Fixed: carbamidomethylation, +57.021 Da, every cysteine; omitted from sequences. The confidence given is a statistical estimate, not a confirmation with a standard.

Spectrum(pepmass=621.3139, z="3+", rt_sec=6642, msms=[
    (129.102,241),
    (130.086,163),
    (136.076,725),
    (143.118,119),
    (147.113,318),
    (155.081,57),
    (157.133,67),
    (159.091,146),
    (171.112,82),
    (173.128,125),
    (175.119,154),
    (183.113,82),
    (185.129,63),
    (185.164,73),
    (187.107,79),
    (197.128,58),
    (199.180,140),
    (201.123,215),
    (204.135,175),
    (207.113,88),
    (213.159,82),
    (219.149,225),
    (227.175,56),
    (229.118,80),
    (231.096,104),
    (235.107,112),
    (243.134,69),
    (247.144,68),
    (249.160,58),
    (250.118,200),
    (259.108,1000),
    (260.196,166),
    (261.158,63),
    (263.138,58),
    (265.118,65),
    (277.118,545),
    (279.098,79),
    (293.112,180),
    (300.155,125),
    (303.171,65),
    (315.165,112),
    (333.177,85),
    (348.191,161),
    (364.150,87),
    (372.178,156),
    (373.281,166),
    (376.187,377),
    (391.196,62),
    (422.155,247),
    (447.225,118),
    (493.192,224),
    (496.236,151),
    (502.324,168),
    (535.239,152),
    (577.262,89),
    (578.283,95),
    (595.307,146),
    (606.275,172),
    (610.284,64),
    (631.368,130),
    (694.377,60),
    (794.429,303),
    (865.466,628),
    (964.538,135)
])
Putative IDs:
- NYLDAIYDVTVVYEGK - secure, 99%
Modifications: none
Monoisotopic mass: 1860.9145 Da
Precursor error: +2.9 ppm
Organism: Homo sapiens
Residues whose order the peaks leave open: N1-L3, D4-A5, I6-T10
Peaks accounted for: y1 147.113; y2 204.135; y3 333.177; y4 496.236; y5 595.307; y6 694.377; b3 391.196; b5 577.262; y1-H2O 129.102; y1-NH3 130.086; y2-NH3 187.107; y3-H2O 315.165; y5-NH3 578.283; a2 250.118; internal-LDA 300.155; internal-AIY 348.191; Imm-Y 136.076

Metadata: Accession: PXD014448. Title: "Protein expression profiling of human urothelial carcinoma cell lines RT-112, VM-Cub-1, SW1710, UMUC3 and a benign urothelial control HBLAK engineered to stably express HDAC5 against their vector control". The biological material was derived from Homo sapiens. Sample details: strain: UM-UC-3; material: cultured cells; genotype: HDAC5 overexpression (lentiviral); health: urothelial carcinoma; medium: DMEM GlutaMAX with 10% fetal calf serum. Enzyme: trypsin. Fragmentation by HCD; spectra measured on Q Exactive.